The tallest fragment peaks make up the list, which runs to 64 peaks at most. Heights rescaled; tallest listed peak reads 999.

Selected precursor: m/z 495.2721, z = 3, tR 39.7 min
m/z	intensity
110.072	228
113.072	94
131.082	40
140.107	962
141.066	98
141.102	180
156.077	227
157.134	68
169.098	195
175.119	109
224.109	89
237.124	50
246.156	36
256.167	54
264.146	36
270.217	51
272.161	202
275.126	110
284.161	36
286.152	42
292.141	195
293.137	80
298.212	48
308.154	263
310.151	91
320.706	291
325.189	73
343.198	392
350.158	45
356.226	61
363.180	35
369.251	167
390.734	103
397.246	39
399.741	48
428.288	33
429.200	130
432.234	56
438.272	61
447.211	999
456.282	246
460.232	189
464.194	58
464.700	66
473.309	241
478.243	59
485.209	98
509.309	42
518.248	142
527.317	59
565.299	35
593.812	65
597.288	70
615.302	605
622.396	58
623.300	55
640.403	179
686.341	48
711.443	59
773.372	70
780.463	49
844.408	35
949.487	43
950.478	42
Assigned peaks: nothing assigned
Best candidate: no peptide assigned
Observed mass: 1482.794 Da

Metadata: The sample material stems from Homo sapiens. Conditions of this sample: strain: U2OS; material: cells (histone gel bands from total extract). Protein cleavage by trypsin. The measurements used Q Exactive HF as the mass spectrometer and HCD for fragmentation.